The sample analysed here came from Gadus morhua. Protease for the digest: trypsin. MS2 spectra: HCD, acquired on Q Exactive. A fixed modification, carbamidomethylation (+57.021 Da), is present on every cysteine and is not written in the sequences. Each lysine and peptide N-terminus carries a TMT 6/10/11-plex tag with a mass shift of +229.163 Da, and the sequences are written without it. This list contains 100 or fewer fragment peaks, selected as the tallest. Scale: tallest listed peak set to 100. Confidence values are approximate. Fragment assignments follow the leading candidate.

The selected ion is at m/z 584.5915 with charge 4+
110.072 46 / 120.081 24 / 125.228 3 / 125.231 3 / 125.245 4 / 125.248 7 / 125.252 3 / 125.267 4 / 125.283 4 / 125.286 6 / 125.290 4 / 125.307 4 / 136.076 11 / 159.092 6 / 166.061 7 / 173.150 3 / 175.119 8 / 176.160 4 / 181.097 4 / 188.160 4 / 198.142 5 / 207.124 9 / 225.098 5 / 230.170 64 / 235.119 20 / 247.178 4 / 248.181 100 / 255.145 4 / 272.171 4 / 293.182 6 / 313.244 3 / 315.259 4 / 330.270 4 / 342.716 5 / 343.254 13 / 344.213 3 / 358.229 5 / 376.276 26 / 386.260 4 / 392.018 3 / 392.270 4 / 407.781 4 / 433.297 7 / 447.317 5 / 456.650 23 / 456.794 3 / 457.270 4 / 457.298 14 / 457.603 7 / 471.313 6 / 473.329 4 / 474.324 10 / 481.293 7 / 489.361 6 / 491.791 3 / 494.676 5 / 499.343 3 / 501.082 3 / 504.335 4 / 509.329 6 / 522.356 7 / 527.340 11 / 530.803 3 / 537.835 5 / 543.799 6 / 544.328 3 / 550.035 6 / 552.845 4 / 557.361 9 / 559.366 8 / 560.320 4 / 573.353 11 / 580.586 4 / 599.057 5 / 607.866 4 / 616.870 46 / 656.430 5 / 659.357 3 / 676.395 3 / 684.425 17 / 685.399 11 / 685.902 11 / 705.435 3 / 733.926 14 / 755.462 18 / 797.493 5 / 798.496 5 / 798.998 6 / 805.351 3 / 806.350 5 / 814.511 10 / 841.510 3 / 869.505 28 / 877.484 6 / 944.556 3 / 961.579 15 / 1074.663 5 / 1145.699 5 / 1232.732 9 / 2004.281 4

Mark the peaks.
m/z 175.119: y_1 +R
m/z 272.171: y_2 +P
m/z 814.511: y_6
m/z 961.579: y_7 +F
m/z 481.293: y_7^2
m/z 1074.663: y_8 +I
m/z 537.835: y_8^2
m/z 1145.699: y_9 +A
m/z 573.353: y_9^2
m/z 1232.732: y_10 +S
m/z 616.870: y_10^2
m/z 685.399: y_11^2 +H
m/z 457.270: y_11^3
m/z 733.926: y_12^2 +P
m/z 343.254: b_1 +L
m/z 457.298: b_2 +N
m/z 684.425: b_4 +QV
m/z 755.462: b_5 +A
m/z 869.505: b_6 +N
m/z 255.145: y_2-NH3
m/z 944.556: y_7-NH3
m/z 607.866: y_10-H2O^2
m/z 676.395: y_11-H2O^2
m/z 543.799: b_8-NH3^2
m/z 315.259: a_1
m/z 557.361: a_3
m/z 656.430: a_4
m/z 841.510: a_6
m/z 110.072: H immonium
m/z 120.081: F immonium
m/z 230.170: cleaved tag
m/z 685.902: y_11^2 iso1

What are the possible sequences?
1. LNQVANPHSAIFGGAKPR (99%)